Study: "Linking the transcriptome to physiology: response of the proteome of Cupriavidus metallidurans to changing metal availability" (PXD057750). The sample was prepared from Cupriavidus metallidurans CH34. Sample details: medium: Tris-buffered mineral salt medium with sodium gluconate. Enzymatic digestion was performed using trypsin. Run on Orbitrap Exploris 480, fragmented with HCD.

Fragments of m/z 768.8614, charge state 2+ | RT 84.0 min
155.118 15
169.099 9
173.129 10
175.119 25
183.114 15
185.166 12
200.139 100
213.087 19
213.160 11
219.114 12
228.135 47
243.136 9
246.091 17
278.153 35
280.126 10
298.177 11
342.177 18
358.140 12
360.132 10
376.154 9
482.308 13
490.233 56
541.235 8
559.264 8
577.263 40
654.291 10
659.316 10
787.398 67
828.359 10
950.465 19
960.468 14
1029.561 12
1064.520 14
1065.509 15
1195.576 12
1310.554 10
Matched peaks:
- y2 +MK, 278.15
- y4 +PD, 490.23
- y5 +S, 577.26
- y7 +PL, 787.40
- y8 +Y, 950.47
- y9 +N, 1064.52
- b2 +NI, 228.14
- b3 +N, 342.18
- b8, 960.47
- y3-NH3, 376.15
- a2, 200.14
- int PD, 213.09
- int NM, 246.09
- int PLS, 298.18
- int NMN, 360.13
Candidate sequences:
- NINMNYPLSPDMK 0.99
Modified residues: none
Formula: C66H105N17O21S2
Intensity explained: 66%
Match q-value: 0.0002
Protein match: Glutamate and aspartate transporter subunit periplasmic-binding component of ABC superfamily (gltI, Q1LQI9)
Residues: 278-290
Protein's organism: Cupriavidus metallidurans
Order not shown by the fragments: N1-I2, P7-L8, P10-D11, M12-K13